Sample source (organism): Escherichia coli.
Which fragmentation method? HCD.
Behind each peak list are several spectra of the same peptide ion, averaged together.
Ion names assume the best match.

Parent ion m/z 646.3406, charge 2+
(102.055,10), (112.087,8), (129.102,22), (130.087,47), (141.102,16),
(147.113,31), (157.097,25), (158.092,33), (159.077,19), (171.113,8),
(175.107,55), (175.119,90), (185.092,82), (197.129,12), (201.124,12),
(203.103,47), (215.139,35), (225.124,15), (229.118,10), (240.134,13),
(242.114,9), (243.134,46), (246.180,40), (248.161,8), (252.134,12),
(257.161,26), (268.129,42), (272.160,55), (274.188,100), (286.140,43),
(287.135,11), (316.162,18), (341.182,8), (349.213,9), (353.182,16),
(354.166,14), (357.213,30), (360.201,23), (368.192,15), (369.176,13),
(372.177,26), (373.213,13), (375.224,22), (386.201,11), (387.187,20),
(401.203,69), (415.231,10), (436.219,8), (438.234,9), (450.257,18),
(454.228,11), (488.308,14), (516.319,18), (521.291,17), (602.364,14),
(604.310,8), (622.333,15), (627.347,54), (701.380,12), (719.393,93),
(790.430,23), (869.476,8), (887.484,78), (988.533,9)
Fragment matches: y1 = 147.11, y2 = 248.16, y3 = 349.21, y4 = 450.26, y5 = 521.29, y7 = 719.39, y7^2 = 360.20, y8 = 790.43, y9 = 887.48, y10 = 988.53, b2 = 203.10, y1-H2O = 129.10, y1-NH3 = 130.09, y7-H2O = 701.38, y9-H2O = 869.48, b2-H2O = 185.09, b3-H2O = 286.14, b4-H2O = 387.19, a2 = 175.11, APTA internal = 341.18, TTTP internal = 401.20, PAPTA internal = 438.23
Call: TTTTPAPTATTTK 99%
Mods: none
Elemental formula: C54H94N14O22
Monoisotopic mass: 1290.6667 Da
Matched intensity: 43%
Bond coverage: 10 of 12
Source protein: Acid shock protein (asr, P36560)
Residues: 24-36
Species: Escherichia coli
Order not fixed by the main ion series: P7-T8